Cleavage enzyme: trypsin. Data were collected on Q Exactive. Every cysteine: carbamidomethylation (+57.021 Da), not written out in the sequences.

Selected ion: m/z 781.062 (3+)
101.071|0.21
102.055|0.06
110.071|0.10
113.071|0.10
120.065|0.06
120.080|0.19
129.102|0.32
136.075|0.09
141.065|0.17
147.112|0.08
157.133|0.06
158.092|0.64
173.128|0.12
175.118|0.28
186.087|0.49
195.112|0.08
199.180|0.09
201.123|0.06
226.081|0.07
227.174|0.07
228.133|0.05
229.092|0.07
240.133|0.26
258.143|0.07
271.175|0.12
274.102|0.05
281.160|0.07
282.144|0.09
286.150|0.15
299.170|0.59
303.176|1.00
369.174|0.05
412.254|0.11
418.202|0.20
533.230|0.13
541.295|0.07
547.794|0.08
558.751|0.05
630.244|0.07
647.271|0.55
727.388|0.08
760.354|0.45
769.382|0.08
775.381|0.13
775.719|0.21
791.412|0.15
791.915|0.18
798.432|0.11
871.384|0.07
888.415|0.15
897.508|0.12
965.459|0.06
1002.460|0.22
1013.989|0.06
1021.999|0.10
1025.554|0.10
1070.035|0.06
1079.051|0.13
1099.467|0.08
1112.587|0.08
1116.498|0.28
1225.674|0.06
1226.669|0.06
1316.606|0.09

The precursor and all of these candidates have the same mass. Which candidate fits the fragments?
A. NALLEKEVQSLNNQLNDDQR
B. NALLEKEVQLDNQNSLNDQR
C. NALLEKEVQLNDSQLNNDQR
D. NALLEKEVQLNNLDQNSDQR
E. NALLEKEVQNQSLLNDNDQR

Answer: A

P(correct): 99%
Identified fragments: 303.176: y2, 158.092: a2, 299.170: b3, 647.271: y5, 186.087: b2, 760.354: y6, 1116.498: y9, 175.118: y1, 240.133: int EK-H2O, 1002.460: y8, 775.719: precursor-NH3+++ M+1, 101.071: imm. Q, 418.202: y3, 791.915: b14++ M+1, 286.150: y2-NH3, 791.412: b14++, 888.415: y7, 775.381: precursor-NH3+++, 533.230: y4, 897.508: b8, 271.175: a3, 173.128: int SL-CO, 798.432: b7, 412.254: b4, 1021.999: y17++, 1025.554: b9, 282.144: b3-NH3, 199.180: int LL-CO, 1316.606: y11, 547.794: b10-H2O++, 727.388: b13++, 1099.467: y9-NH3, 1112.587: b10, 227.174: int LL, 630.244: y5-NH3, 229.092: int NN, 541.295: b5, 871.384: y7-NH3, 281.160: b3-H2O, 258.143: int EK, 201.123: int SL, 1226.669: b11 M+1, 965.459: y16++, 1070.035: y18-NH3++, 1225.674: b11, 102.055: imm. E, 228.133: int VQ, 558.751: y9++